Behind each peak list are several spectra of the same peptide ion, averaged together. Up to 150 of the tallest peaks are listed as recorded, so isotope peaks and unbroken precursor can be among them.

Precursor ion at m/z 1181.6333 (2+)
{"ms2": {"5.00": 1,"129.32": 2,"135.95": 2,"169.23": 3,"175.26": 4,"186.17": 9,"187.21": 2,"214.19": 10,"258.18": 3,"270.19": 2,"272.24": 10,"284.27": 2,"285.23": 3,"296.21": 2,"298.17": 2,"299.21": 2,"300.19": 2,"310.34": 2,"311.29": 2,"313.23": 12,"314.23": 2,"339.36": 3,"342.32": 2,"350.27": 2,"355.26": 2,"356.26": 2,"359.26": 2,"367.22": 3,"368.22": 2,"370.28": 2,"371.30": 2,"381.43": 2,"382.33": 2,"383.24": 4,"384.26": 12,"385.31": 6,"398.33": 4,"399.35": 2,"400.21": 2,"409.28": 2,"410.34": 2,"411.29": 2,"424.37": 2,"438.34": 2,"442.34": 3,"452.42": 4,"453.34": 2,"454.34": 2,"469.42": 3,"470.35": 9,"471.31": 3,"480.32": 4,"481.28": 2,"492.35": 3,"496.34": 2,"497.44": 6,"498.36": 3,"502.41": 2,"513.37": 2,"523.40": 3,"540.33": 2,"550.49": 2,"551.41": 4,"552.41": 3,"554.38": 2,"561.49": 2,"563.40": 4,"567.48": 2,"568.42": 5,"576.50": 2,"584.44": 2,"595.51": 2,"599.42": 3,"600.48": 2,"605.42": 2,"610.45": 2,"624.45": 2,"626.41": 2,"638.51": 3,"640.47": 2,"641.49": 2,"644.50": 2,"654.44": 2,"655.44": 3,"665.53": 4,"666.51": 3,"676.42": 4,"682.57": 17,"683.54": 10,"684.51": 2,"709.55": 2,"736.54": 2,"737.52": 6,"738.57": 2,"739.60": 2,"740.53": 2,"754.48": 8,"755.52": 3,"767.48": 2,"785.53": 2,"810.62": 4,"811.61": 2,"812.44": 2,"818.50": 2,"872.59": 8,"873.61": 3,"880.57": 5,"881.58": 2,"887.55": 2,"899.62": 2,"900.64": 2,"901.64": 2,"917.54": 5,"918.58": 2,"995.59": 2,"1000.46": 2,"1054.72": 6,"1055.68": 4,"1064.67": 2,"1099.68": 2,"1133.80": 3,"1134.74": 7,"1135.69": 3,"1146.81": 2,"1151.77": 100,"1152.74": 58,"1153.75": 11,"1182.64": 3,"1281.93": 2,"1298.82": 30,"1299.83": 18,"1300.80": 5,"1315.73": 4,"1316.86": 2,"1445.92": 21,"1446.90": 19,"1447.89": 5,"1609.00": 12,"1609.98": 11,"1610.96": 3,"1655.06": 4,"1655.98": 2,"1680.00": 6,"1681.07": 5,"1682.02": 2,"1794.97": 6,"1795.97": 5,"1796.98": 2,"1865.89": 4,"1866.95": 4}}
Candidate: NVVALADAYFFPPFQPSLLPR
Chance of being right: 0.99
Molecular formula: C115H168N26O28
Calculated mass: 2361.2521 Da
Bond coverage: 16 of 20
Peaks accounted for: y1 at 175.26 | a2 at 186.17 | b2 at 214.19 | y2 at 272.24 | a3 at 285.23 | b3 at 313.23 | b4-NH3 at 367.22 | b4 at 384.26 | y3 at 385.31 | a5 at 469.42 | b5-NH3 at 480.32 | b5 at 497.44 | b6-NH3 at 551.41 | y10^2 at 576.50 | a7 at 655.44 | y6 at 682.57 | b8-NH3 at 737.52 | b8-NH3 M+1 at 738.57 | b8 at 754.48 | b8 M+1 at 755.52 | y7 at 810.62 | y7 M+1 at 811.61 | b9-H2O at 899.62 | b9-NH3 at 900.64 | b9 at 917.54 | b9 M+1 at 918.58 | y9 at 1054.72 | y9 M+1 at 1055.68 | b10 at 1064.67 | y10-H2O at 1133.80 | y10-NH3 at 1134.74 | y10-NH3 M+1 at 1135.69 | y10 at 1151.77 | y10 M+1 at 1152.74 | y11 at 1298.82 | y11 M+1 at 1299.83 | y12 at 1445.92 | y12 M+1 at 1446.90 | y13 at 1609.00 | y13 M+1 at 1609.98 | y14 at 1680.00 | y15 at 1794.97 | y15 M+1 at 1795.97

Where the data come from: This one is from Zea mays. The spectra were recorded with HCD fragmentation. Expect fragment mass errors of up to 0.5 m/z.